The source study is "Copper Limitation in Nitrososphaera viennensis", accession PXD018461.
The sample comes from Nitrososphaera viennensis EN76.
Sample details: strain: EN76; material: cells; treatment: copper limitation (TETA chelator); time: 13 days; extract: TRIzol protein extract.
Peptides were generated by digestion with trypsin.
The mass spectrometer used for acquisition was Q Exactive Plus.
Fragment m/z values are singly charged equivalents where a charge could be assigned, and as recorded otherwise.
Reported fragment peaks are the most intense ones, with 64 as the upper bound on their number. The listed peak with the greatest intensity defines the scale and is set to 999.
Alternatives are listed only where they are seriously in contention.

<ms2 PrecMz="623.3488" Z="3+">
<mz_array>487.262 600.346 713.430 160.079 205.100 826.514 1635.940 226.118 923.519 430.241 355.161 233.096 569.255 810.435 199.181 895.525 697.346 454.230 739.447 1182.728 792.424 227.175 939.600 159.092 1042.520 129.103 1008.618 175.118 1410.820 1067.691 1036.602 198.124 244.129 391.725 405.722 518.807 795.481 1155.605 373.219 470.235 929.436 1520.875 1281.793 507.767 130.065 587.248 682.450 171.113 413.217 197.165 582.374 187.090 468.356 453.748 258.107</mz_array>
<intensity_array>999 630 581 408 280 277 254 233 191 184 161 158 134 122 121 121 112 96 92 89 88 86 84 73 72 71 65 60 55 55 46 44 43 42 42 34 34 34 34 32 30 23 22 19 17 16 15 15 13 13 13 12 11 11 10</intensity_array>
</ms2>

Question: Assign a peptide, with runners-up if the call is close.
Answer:
1. MTPQEVDKIILIGGPTR: 99%

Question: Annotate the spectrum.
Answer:
internal-IG 171.113
y1 175.118
internal-PQ-28 198.124
internal-II-28 199.181
a2 205.100
internal-PQ 226.118
internal-II 227.175
b2 233.096
internal-DK 244.129
internal-QE 258.107
internal-PQE 355.161
y3 373.219
y4-17 413.217
y4 430.241
internal-PQEV 454.230
internal-KIIL 468.356
y5-17 470.235
y5 487.262
internal-PQEVD 569.255
b5 587.248
y6 600.346
internal-PQEVDK 697.346
y7 713.430
y8 826.514
b8 929.436
y9 939.600
b9 1042.520
y10 1067.691
b10 1155.605
y11 1182.728
y12 1281.793
y13 1410.820
y14-18 1520.875
y15 1635.940

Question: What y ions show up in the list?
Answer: y1, y3, y4, y5, y6, y7, y8, y9, y10, y11, y12, y13 and y15.

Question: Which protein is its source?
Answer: Chaperone protein DnaK (dnaK, A0A060HMF2), residues 306 to 322.

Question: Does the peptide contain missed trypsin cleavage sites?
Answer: 1 found, after K8.

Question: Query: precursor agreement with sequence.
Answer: Error in ppm: +0.5 (calculated m/z 623.3485).